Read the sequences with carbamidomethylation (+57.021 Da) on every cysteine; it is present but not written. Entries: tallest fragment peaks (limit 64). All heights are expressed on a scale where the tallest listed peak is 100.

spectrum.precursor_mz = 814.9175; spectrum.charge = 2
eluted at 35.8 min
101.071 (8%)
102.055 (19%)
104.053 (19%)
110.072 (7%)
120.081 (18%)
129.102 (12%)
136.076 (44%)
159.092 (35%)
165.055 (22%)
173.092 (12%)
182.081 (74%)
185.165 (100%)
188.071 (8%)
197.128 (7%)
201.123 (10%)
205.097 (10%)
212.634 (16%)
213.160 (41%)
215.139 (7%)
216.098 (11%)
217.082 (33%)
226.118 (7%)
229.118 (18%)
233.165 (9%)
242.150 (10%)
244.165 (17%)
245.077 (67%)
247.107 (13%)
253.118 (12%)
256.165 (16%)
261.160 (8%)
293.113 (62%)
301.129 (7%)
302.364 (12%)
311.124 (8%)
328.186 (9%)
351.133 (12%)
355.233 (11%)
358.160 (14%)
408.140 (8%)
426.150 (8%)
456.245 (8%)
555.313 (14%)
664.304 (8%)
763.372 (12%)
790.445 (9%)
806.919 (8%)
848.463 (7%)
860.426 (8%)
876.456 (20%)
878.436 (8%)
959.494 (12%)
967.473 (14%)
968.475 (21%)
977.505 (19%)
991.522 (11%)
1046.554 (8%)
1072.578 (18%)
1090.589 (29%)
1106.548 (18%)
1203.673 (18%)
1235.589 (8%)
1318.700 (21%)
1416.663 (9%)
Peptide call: LVDNSPHITIIDEY (probable)
Mods: none | Formula: C73H113N17O25 | Calculated monoisotopic mass: 1627.8094 Da | Intensity explained: 61% | Cleavages seen: 9 of 13 | Termini: one end was not made by the enzyme | Residues whose order the peaks leave open: L1-V2, N4-H7
Fragment annotation:
102.055 imm. E
110.072 imm. H
136.076 imm. Y
182.081 y1+
185.165 a2+
197.128 internal-IT-H2O
201.123 internal-ID-CO
213.160 b2+
215.139 internal-IT
217.082 internal-DE-CO
229.118 internal-ID
245.077 internal-DE
293.113 y2-H2O+
311.124 y2+
328.186 b3+
358.160 internal-IDE
408.140 y3-H2O+
426.150 y3+
763.372 b7+
848.463 a8+
876.456 b8+
959.494 b9-H2O+
977.505 b9+
1072.578 b10-H2O+
1090.589 b10+
1203.673 b11+
1318.700 b12+
1416.663 y12+

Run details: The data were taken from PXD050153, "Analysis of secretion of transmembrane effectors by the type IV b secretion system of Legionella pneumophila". Sample source (organism): Legionella pneumophila. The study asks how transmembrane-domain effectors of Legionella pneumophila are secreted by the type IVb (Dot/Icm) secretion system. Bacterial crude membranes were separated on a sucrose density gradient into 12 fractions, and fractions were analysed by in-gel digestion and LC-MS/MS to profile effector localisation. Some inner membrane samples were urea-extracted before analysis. Proteins were cut into peptides with trypsin. Instrument used: Q Exactive. Fragmentation used: HCD.